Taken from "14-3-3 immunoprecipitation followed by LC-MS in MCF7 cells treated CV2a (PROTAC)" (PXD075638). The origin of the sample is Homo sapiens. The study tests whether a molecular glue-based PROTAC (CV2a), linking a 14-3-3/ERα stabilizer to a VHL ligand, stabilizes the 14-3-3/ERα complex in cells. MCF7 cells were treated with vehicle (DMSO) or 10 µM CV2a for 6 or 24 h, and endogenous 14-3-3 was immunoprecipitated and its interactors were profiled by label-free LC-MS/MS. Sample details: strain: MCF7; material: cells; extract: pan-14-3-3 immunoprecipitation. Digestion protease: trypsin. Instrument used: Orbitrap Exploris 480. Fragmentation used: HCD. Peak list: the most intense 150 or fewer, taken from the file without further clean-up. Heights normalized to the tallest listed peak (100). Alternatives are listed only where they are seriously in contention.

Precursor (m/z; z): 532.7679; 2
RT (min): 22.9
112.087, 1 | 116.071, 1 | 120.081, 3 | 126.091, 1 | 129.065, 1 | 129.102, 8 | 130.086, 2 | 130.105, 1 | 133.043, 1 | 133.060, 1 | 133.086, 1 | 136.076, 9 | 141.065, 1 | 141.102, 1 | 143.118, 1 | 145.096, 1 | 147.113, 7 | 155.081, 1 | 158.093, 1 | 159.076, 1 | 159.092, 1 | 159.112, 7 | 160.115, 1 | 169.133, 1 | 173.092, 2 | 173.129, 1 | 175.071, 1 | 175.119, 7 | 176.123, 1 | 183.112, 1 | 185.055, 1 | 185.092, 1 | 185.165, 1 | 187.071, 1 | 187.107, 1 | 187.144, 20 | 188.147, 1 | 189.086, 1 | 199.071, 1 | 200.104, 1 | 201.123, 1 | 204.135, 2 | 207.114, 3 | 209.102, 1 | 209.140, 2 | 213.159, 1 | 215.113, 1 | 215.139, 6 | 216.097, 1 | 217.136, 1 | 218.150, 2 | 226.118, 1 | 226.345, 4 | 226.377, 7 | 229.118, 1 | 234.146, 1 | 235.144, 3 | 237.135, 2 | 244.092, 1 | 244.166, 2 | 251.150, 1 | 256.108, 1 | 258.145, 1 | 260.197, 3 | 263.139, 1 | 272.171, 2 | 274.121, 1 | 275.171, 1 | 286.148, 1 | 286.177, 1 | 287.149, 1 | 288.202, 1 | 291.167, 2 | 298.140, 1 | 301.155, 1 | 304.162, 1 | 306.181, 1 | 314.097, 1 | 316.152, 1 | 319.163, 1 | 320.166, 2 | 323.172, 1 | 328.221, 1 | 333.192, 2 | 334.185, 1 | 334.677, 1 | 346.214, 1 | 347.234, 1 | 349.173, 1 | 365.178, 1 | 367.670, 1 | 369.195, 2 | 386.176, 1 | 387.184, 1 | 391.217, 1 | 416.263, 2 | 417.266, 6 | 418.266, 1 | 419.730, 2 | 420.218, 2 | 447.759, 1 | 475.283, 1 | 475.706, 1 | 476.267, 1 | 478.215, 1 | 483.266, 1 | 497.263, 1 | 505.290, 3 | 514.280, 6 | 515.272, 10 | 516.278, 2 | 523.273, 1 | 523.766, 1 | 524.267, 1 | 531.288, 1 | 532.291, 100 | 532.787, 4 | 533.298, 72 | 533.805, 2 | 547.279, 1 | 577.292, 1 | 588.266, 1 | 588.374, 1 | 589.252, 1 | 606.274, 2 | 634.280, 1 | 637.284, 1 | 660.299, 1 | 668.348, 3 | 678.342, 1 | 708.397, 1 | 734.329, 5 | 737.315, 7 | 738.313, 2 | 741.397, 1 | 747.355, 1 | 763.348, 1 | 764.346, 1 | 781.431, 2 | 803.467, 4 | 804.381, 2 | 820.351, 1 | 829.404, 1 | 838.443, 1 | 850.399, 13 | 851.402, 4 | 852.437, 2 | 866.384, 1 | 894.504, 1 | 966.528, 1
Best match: TIIMQDESK
Probability correct: 99%
Other possibilities: nothing close
Chemical formula: C44H77N11O17S
Mass error: -0.7 ppm
Matched intensity: 17%
Bonds covered: 6 of 8
Protein: Dedicator of cytokinesis protein 5 (DOCK5, Q9H7D0)
Residues: 1209-1217
Precursor neutral mass: 1063.521 Da
Peak assignments: 187.144 [a2], 850.399 [y7], 129.102 [y1-H2O], 147.113 [y1], 737.315 [y6], 215.139 [b2], 851.402 [y7 iso1], 130.086 [y1-NH3], 606.274 [y5], 738.313 [y6 iso1], 234.146 [y2], 188.147 [a2 iso1], 524.267 [p-H2O^2+ iso1], 478.215 [y4], 589.252 [y5-NH3], 523.766 [p-H2O^2+], 588.266 [y5-H2O], 328.221 [b3], 130.105 [y1-H2O iso1]